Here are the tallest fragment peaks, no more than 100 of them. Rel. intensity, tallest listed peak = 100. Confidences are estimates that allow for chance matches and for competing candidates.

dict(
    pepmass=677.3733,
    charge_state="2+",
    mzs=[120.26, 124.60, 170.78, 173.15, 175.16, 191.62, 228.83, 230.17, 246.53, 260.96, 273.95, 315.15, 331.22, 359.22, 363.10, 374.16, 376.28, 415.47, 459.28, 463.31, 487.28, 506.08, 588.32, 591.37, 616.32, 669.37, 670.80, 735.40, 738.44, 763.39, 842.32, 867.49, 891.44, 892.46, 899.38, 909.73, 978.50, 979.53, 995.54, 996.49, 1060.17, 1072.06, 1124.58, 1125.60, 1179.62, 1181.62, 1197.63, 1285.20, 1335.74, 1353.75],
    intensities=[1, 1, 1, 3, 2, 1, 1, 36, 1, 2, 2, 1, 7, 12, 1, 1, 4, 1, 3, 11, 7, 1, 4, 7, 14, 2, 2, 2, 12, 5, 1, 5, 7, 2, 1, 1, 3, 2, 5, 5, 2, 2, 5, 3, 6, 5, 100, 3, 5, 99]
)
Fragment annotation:
mz,ion
230.17,whole tag
331.22,a1
359.22,b1
376.28,y1
459.28,a2
463.31,y2
487.28,b2
588.32,a3
591.37,y3
616.32,b3
735.40,a4
738.44,y4
763.39,b4
867.49,y5
891.44,b5
995.54,y6
1353.75,parent
Putative IDs:
#1 [TMT6plex]-EQEFQSK[TMT6plex], 99%
Molecular formula: C54[13C]8H98N12[15N]2O19
Error: -1.6 ppm
Protein's organism: Mus musculus
Neutral mass: 1352.732 Da

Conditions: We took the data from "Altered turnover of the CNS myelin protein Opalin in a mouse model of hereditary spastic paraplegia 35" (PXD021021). Biological source: Mus musculus. The sample: material: brain myelin; mixed conditions: wild type and FA2H knockout at 6, 13 and 17 months. The peptides result from digestion with trypsin. Which instrument? LTQ Orbitrap Velos. Peaks come from MaxQuant's processed lists, in which most multiply charged fragments are given as 1+.